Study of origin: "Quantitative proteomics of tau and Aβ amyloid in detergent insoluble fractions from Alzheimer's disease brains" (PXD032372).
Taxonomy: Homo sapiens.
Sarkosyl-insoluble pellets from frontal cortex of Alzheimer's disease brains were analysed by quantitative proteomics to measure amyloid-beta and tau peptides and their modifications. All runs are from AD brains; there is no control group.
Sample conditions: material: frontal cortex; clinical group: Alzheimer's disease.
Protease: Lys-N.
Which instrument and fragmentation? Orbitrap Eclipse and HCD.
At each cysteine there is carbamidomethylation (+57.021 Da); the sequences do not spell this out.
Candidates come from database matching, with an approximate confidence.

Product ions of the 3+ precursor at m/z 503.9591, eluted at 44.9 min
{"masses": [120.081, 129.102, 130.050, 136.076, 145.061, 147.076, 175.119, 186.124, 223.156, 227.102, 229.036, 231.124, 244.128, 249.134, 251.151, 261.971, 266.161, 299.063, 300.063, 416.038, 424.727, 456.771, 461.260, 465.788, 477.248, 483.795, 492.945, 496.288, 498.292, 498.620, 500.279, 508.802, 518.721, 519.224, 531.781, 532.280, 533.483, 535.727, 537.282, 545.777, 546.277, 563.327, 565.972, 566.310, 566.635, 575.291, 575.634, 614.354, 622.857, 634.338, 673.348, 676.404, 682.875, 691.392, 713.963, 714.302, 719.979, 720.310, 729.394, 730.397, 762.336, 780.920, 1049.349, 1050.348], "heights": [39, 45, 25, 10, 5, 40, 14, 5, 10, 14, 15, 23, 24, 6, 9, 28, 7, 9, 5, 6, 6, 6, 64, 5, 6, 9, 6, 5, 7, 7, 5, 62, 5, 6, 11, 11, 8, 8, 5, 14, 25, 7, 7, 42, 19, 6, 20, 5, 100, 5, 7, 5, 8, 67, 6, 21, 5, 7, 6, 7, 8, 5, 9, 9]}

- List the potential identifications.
  KHLDSPRLGLAFR - 99%

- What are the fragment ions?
  Imm-F at 120.081 | y(1)+ at 175.119 | b(2)-NH3+ at 249.134 | b(2)+ at 266.161 | y(8)-NH3++ at 456.771 | y(12)+++ at 461.260 | b(4)-NH3+ at 477.248 | parent-NH3+++ at 498.292 | y(9)++ at 508.802 | y(5)+ at 563.327 | y(10)++ at 566.310 | y(11)-NH3++ at 614.354 | y(11)++ at 622.857 | y(6)+ at 676.404 | y(12)-NH3++ at 682.875 | y(12)++ at 691.392